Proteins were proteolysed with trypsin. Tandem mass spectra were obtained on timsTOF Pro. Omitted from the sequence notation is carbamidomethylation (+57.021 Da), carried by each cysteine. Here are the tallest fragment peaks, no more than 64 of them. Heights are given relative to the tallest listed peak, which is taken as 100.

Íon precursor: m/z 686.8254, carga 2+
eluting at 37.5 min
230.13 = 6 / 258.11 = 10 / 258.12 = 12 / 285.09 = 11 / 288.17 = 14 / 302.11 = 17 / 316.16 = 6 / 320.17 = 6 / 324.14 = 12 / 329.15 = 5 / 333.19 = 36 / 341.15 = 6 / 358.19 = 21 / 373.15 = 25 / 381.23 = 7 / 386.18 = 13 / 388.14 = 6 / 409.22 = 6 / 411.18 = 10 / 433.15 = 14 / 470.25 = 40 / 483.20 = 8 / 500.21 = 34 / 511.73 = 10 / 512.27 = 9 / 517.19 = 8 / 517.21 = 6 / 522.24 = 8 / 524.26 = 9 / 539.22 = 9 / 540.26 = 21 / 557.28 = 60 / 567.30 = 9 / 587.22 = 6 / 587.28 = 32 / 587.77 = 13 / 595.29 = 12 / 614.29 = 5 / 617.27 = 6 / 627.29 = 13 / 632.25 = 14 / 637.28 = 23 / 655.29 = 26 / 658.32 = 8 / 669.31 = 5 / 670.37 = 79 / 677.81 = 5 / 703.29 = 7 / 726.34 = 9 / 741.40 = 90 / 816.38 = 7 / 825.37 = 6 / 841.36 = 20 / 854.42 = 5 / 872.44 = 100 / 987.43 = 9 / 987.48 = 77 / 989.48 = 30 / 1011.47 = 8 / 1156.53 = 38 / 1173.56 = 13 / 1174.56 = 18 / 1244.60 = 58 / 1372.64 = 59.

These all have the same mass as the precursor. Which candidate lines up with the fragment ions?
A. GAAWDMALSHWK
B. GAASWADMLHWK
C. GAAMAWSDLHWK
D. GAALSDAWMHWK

Choose A, GAAWDMALSHWK. The matched b and y ions number 15 for A, 6 for B, 6 for C and 6 for D.

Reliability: firm, 99%
Peak identities: 230.13 int AW-CO; 258.12 int AW; 302.11 int WD; 316.16 y2-NH3; 324.14 int HW; 333.19 y2; 358.19 a4; 373.15 int AWD; 386.18 b4; 409.22 int ALSH; 411.18 int SHW; 433.15 int WDM; 470.25 y3; 483.20 b5-H2O; 511.73 b10-H2O²⁺; 524.26 int LSHW; 540.26 y4-NH3; 557.28 y4; 587.28 y9²⁺; 614.29 y10-NH3²⁺; 632.25 b6; 658.32 y11²⁺; 670.37 y5; 677.81 p-H2O²⁺; 703.29 b7; 741.40 y6; 816.38 b8; 854.42 y7-H2O; 872.44 y7; 987.48 y8; 1156.53 y9-NH3; 1173.56 y9; 1174.56 y9+i; 1244.60 y10; 1372.64 p